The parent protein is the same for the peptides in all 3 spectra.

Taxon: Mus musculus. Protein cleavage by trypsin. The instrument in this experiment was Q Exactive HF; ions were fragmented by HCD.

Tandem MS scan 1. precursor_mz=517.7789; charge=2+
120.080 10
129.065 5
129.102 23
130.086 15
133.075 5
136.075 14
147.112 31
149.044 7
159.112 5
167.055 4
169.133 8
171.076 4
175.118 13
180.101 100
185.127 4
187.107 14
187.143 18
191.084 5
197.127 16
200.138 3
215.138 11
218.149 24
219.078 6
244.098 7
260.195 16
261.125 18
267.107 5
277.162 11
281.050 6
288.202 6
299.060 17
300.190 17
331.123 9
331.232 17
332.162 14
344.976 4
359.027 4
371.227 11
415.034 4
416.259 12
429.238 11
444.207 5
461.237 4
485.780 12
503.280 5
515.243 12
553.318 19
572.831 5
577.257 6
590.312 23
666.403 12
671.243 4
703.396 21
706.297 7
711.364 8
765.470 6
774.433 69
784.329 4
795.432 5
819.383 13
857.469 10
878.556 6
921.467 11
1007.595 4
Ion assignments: 774.43 [y_7], 147.11 [y_1], 129.10 [y_1-18], 590.31 [y_5], 703.40 [y_6], 261.13 [b_2], 197.13 [b_2-64], 260.20 [y_2], 130.09 [y_1-17], 332.16 [b_3], 485.78 [precursor-64^2+], 429.24 [y_8-64^2+], 921.47 [y_8], 371.23 [y_3-18], 857.47 [y_8-64], 331.12 [SNE internal], 711.36 [b_7-64], 503.28 [y_4], 444.21 [LSNE internal], 461.24 [y_8^2+]
Candidate: LM[+15.9949]ALSNEIK
Posterior probability: 0.99
Runners-up: none

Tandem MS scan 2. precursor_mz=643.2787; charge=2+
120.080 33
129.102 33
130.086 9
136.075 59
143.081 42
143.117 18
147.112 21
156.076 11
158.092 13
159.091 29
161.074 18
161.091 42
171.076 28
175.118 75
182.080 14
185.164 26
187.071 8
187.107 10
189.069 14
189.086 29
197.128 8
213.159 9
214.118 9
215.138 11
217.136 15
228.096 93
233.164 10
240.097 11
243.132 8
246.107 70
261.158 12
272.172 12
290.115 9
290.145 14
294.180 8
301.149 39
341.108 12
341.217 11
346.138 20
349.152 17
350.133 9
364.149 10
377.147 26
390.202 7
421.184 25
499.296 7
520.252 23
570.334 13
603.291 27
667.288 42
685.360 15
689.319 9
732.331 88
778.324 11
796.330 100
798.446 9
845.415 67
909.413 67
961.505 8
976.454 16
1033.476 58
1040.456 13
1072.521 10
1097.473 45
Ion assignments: 796.33 [y_6], 228.10 [b_3-18], 732.33 [y_6-64], 175.12 [y_1], 246.11 [b_3], 845.42 [y_7-64], 909.41 [y_7], 1033.48 [y_9-64], 1097.47 [y_9], 161.09 [a_2], 667.29 [y_5], 189.09 [b_2], 171.08 [b_2-18], 603.29 [y_5-64], 377.15 [b_4], 421.18 [y_3], 520.25 [y_4], 161.07 [GM-28 internal], 349.15 [a_4], 976.45 [y_8-64], 290.15 [y_2], 189.07 [GM internal], 158.09 [y_1-17], 1040.46 [y_8], 778.32 [y_6-18], 215.14 [IE-28 internal], 290.12 [TGM internal], 243.13 [IE internal]
Candidate: STGMIEM[+15.9949]VMDR
Posterior probability: 0.99
Runners-up: none

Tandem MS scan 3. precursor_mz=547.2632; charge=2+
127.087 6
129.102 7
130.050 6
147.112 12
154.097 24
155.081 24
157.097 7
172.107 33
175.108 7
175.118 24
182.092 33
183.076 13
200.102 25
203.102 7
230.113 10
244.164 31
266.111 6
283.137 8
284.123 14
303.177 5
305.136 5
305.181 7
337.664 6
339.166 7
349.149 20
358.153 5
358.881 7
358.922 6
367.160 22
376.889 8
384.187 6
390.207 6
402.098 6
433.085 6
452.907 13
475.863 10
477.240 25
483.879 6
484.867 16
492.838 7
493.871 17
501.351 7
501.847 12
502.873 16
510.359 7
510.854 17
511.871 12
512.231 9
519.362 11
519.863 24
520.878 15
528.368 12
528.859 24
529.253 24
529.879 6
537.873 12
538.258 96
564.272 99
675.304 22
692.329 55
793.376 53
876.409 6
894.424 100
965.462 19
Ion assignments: 894.42 [y_8], 564.27 [y_5], 538.26 [precursor-18^2+], 692.33 [y_6], 793.38 [y_7], 172.11 [a_2], 182.09 [b_2-18], 477.24 [y_4], 200.10 [b_2], 175.12 [y_1], 675.30 [y_6-17], 965.46 [y_9], 284.12 [b_3-17], 183.08 [b_2-17], 230.11 [TQ internal], 283.14 [b_3-18], 175.11 [TT-28 internal], 203.10 [TT internal], 390.21 [y_3], 876.41 [y_8-18], 384.19 [b_4-18], 337.66 [y_6-18^2+], 303.18 [y_2]
Candidate: QATTQSSSQR
Posterior probability: 0.99
Runners-up: none

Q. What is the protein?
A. Myomesin 2 (Myom2, Q14BI5).

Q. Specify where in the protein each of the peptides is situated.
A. QATTQSSSQR (37-46), LMALSNEIK (1004-1012), STGMIEMVMDR (1069-1079).

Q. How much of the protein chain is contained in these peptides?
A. That is 30 of 1463 residues, so 2%.